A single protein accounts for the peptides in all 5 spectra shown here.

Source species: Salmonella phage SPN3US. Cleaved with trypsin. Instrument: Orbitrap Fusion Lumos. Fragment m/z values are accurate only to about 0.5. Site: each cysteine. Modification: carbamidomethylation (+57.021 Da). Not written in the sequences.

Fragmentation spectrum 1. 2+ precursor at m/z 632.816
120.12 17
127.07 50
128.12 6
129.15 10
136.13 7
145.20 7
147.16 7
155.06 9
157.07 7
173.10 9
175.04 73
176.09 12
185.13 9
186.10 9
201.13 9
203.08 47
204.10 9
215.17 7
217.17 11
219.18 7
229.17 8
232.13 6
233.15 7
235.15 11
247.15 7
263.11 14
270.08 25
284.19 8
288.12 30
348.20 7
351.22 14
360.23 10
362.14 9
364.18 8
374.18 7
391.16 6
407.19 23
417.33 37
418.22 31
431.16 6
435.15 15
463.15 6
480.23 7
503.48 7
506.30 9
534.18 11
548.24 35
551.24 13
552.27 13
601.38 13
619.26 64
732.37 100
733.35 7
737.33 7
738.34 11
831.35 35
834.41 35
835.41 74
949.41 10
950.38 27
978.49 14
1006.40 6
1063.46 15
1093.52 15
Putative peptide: AMIDPSVAEGFK
Assignment confidence: 0.99
Matched peaks: 120.12 -> immonium F; 129.15 -> y1-H2O; 147.16 -> y1; 175.04 -> a2; 185.13 -> b2-H2O; 203.08 -> b2; 288.12 -> a3; 351.22 -> y3; 431.16 -> b4; 463.15 -> y4-NH3; 480.23 -> y4; 534.18 -> y5-NH3; 551.24 -> y5; 737.33 -> y7; 834.41 -> y8; 949.41 -> y9

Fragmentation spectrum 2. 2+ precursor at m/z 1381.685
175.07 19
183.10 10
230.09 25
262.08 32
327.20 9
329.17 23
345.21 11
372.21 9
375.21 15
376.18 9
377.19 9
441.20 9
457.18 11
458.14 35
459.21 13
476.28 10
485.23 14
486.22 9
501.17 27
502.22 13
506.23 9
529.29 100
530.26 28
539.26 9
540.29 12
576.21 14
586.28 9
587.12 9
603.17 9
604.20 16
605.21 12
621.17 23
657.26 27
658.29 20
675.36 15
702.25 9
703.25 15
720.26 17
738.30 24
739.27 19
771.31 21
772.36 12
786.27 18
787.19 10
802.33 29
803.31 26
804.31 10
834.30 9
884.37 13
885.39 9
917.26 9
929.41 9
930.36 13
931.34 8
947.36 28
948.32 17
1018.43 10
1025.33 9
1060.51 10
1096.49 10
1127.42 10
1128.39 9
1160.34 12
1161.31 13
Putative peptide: DNVEYVNLISEVIM(+15.99)NELNQPSGLR
Assignment confidence: 0.99
Matched peaks: 175.07 -> y1; 230.09 -> b2; 327.20 -> y3-H2O; 329.17 -> b3; 345.21 -> y3; 441.20 -> b4-NH3; 458.14 -> b4; 459.21 -> b4 iso1; 529.29 -> y5; 530.26 -> y5 iso1; 603.17 -> b5-H2O; 604.20 -> b5-NH3; 621.17 -> b5; 657.26 -> y6; 702.25 -> b6-H2O; 703.25 -> b6-NH3; 720.26 -> b6; 771.31 -> y7; 772.36 -> y7 iso1; 834.30 -> b7; 884.37 -> y8; 885.39 -> y8 iso1; 929.41 -> b8-H2O; 930.36 -> b8-NH3; 931.34 -> b8-NH3 iso1; 947.36 -> b8; 948.32 -> b8 iso1; 1060.51 -> b9; 1127.42 -> y10

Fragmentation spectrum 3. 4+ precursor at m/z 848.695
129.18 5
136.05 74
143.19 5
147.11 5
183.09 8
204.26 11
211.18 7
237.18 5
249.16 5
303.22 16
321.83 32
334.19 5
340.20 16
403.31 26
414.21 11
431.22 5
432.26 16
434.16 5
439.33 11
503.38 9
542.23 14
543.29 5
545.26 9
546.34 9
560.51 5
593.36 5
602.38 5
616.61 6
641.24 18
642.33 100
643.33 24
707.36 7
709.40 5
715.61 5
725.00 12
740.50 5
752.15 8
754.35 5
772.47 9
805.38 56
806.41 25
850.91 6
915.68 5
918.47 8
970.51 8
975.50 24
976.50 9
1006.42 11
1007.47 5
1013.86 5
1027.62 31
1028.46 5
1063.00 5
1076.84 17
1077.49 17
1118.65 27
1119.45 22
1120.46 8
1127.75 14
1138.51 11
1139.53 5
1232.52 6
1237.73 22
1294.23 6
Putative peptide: (-17.03)-QSSQQVIHDLLDTLLQHNVTYGIYPIEVGK
Assignment confidence: 0.99
Matched peaks: 136.05 -> immonium Y; 147.11 -> y1; 204.26 -> y2; 303.22 -> y3; 321.83 -> y6++; 403.31 -> y7++; 414.21 -> b4 or y4-H2O; 432.26 -> y4; 542.23 -> b5; 543.29 -> b5 iso1; 545.26 -> y5; 641.24 -> b6; 642.33 -> y6; 643.33 -> y6 iso1; 725.00 -> b13++; 752.15 -> b20+++; 754.35 -> b7; 805.38 -> y7; 806.41 -> y7 iso1; 918.47 -> y8; 970.51 -> b17++; 975.50 -> y9; 976.50 -> y9 iso1; 1006.42 -> b9; 1007.47 -> b9 iso1; 1027.62 -> b18++; 1077.49 -> b19++; 1118.65 -> b20-H2O++; 1127.75 -> b20++; 1138.51 -> y10; 1139.53 -> y10 iso1; 1232.52 -> b11; 1237.73 -> b22++; 1294.23 -> b23++

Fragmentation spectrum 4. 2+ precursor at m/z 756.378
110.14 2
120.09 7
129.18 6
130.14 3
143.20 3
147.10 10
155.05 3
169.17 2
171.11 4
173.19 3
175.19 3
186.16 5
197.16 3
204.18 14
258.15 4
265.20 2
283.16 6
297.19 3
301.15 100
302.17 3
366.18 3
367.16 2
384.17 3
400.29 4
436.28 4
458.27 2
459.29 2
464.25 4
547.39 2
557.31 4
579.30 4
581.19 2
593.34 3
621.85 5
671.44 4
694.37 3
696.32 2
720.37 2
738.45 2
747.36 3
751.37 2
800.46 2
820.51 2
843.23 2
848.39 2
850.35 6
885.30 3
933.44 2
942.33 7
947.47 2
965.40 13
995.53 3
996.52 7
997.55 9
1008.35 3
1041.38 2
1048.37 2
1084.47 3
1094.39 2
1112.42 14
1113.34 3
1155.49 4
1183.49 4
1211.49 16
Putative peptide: GLVGHDDGVDFVPGK
Assignment confidence: 0.99
Matched peaks: 110.14 -> immonium H; 120.09 -> immonium F; 129.18 -> y1-H2O; 143.20 -> a2; 147.10 -> y1; 171.11 -> b2; 186.16 -> y2-H2O; 204.18 -> y2; 283.16 -> y3-H2O; 301.15 -> y3; 400.29 -> y4; 436.28 -> a5; 464.25 -> b5; 547.39 -> y5; 579.30 -> b6; 593.34 -> y11++; 621.85 -> y12++; 671.44 -> y13++; 694.37 -> b7; 747.36 -> precursor-H2O++; 751.37 -> b8; 800.46 -> y8-H2O; 850.35 -> b9; 933.44 -> y9; 947.47 -> b10-H2O; 965.40 -> b10; 1084.47 -> a11; 1094.39 -> b11-H2O; 1112.42 -> b11; 1113.34 -> b11 iso1; 1211.49 -> b12

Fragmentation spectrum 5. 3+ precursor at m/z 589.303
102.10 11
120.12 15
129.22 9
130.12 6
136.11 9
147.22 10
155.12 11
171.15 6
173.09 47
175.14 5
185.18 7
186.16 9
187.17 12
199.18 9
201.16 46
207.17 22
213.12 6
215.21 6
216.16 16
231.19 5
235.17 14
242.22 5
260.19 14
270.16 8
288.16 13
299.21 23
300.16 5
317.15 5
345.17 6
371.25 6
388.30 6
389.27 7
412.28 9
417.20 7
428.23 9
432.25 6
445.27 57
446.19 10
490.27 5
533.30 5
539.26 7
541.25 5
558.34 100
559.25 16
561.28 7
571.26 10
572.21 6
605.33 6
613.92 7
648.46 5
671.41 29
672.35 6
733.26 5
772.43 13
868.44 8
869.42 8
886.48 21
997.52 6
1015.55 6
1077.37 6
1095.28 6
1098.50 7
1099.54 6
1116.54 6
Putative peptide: AESFSQTENTIIGQLK
Assignment confidence: 0.99
Matched peaks: 120.12 -> immonium F; 147.22 -> y1; 173.09 -> a2; 201.16 -> b2; 242.22 -> y2-H2O; 260.19 -> y2; 270.16 -> b3-H2O; 288.16 -> b3; 371.25 -> y3-NH3; 388.30 -> y3; 417.20 -> b4-H2O; 428.23 -> y4-NH3; 445.27 -> y4; 446.19 -> y4 iso1; 539.26 -> b10-H2O++; 558.34 -> y5; 559.25 -> y5 iso1; 613.92 -> y11-H2O++; 671.41 -> y6; 672.35 -> y6 iso1; 733.26 -> b7-H2O; 772.43 -> y7; 886.48 -> y8; 997.52 -> y9-H2O; 1015.55 -> y9; 1116.54 -> y10

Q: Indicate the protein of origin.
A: Uncharacterized protein (SPN3US_0047, G5DEE0).

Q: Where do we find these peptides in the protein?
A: AESFSQTENTIIGQLK (158-173), QSSQQVIHDLLDTLLQHNVTYGIYPIEVGK (240-269), AMIDPSVAEGFK (315-326), GLVGHDDGVDFVPGK (391-405), DNVEYVNLISEVIMNELNQPSGLR (485-508).

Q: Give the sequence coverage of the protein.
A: The sequence coverage is 97 of 573 residues, equal to 17%.